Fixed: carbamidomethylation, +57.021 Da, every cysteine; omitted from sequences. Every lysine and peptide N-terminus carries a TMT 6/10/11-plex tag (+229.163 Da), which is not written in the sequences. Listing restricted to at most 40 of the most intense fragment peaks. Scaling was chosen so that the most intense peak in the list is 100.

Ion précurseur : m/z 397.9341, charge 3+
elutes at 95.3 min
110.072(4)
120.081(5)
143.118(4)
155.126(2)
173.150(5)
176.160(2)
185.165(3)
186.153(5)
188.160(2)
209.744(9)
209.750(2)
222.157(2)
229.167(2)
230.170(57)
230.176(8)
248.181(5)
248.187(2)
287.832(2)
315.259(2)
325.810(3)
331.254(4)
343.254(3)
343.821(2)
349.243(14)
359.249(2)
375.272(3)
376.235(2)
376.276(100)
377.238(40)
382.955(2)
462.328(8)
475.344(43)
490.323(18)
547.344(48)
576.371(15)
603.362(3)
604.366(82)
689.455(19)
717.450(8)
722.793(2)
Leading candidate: FLGGLVK - 99%
Formula: C52[13C]8H100N10[15N]2O12; Calculated mass: 1190.7793 Da; Share of listed intensity explained: 85%; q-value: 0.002; Protein: Extended synaptotagmin-1 (ESYT1, Q9BSJ8); Residues whose order the peaks leave open: none
Matched peaks:
mz,ion
120.081,F immonium
230.170,cleaved tag
349.243,a1
359.249,y1-NH3
376.276,y1
377.238,b1
462.328,a2
475.344,y2
490.323,b2
547.344,b3
576.371,a4
604.366,b4
689.455,a5
717.450,b5

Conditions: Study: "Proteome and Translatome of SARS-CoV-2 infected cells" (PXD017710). Organism(s): Homo sapiens. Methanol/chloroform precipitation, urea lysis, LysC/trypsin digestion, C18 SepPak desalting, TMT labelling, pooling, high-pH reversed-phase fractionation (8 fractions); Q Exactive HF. Experimental condition: run type: fraction series; material: cells; fraction: 8. Protease for the digest: trypsin. The instrument was Q Exactive HF, and the fragmentation method was HCD.